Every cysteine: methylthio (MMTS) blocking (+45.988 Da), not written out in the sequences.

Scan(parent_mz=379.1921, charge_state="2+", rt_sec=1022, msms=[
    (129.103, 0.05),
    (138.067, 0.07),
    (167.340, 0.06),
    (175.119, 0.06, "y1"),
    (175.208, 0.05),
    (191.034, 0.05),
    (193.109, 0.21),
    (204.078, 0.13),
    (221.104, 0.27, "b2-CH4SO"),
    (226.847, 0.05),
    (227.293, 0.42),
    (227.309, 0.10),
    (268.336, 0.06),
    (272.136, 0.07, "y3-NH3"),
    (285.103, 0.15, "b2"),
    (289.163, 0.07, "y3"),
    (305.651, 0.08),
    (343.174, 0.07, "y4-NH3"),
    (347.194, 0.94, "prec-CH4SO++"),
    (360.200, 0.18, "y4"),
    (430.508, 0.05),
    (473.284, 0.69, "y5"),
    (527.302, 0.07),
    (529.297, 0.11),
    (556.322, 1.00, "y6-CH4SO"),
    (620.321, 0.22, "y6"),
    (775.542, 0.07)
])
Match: HM(ox)LAGGR
Confidence in the match: almost certain
PTMs: oxidation on M2
Elemental formula: C30H52N12O9S
Calculated monoisotopic mass: 756.3701 Da
Explained intensity: 70%
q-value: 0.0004
Neutral mass: 756.370 Da
Order not fixed by the main ion series: none

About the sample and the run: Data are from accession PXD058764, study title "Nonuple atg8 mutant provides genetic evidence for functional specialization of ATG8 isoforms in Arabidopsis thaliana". In terms of species, the sample is from Arabidopsis thaliana. Experimental condition: strain: Col-0; material: seedlings, 7-day-old; extract: streptavidin pull-down of biotinylated proteins, on-bead trypsin digest. The proteins underwent trypsin digestion. Setup: Orbitrap Exploris 480, HCD.